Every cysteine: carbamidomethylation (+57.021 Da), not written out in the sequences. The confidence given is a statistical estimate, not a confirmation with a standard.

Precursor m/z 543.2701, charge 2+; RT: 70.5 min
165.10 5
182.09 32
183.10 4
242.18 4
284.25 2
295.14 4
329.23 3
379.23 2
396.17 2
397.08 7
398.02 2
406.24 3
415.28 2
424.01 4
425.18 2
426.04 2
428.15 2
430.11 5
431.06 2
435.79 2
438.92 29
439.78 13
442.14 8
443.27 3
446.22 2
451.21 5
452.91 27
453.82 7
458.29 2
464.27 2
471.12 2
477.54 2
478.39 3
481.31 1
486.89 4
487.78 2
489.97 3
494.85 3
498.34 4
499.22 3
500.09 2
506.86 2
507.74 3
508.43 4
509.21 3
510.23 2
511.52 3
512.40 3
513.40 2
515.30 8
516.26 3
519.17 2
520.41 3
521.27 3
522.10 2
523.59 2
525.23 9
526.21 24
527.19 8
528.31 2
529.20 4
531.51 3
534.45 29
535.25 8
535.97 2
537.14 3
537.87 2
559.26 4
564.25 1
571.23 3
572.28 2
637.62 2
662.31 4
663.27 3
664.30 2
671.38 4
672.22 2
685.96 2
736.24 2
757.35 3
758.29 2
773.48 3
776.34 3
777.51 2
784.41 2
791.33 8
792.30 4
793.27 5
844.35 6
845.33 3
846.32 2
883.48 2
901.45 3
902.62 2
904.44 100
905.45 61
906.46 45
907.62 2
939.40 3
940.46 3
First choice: KISWM[Oxidation]EIY, 99%
Explained intensity: 48% | Cleavages seen: 6 of 7 | Neutral mass: 1084.526 Da | Order not fixed by the main ion series: K1-I2
Ion assignments: y1 +Y (182.09); y2 +I (295.14); y4 +M[Oxidation]E (571.23); y5 +W (757.35); y6 +S (844.35); b2 +KI (242.18); b3 +S (329.23); b4 +W (515.30); b5 +M[Oxidation] (662.31); b6 +E (791.33); b7 +I (904.44); b7++ (452.91); y3-H2O (406.24); y7-H2O (939.40); b4-NH3 (498.34); precursor-H2O++ (534.45); b4 iso1 (516.26); b6 iso1 (792.30); y6 iso1 (845.33); b7 iso1 (905.45)

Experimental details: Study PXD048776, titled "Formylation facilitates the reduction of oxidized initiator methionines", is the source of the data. The sample comes from Escherichia coli. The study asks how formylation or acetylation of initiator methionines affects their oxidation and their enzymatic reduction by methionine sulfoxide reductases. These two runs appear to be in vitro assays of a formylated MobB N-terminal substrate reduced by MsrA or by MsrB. Experimental condition: method: C18 nanoLC, Orbitrap Fusion Lumos, positive mode, DDA CID. Proteolytic enzyme: trypsin. Acquired with CID fragmentation. MS2 resolution: low (0.5 m/z tolerance).